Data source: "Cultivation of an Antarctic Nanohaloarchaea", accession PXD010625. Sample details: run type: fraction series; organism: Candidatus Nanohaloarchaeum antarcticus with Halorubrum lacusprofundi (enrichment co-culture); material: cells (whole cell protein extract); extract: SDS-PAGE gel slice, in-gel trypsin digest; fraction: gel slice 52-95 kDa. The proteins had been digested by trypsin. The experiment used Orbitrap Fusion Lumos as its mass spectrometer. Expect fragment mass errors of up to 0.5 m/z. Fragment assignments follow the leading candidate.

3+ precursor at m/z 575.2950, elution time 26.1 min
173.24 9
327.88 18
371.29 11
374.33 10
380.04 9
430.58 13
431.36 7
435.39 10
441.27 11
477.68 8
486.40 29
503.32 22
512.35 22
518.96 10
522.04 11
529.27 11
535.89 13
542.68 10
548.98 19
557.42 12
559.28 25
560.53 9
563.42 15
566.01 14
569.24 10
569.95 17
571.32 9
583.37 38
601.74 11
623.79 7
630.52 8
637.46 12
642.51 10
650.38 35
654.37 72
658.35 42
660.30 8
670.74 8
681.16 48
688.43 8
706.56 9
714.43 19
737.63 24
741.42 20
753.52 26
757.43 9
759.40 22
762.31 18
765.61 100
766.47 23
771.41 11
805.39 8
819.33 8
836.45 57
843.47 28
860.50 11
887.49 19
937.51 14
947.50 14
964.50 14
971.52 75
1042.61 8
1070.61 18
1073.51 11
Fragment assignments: 441.27 = y3+; 512.35 = y4+; 583.37 = y5+; 654.37 = y6+; 327.88 = y6++; 563.42 = y10++; 819.33 = y14++; 714.43 = b6+; 843.47 = b7+; 971.52 = b8+; 1070.61 = b9+; 535.89 = b9++; 571.32 = b10++; 642.51 = b12++; 173.24 = a2+; 486.40 = b4+ or b8++; 753.52 = y7+ or y13-H2O++
Candidates, best first:
#1 SLERLDEQVAAAHER, probability 0.99
PTMs: none
Chemical formula: C71H118N24O26
Backbone bonds with an ion: 9 of 14
Precursor neutral mass: 1722.863 Da
Order not fixed by the main ion series: L2-L5, H13-R15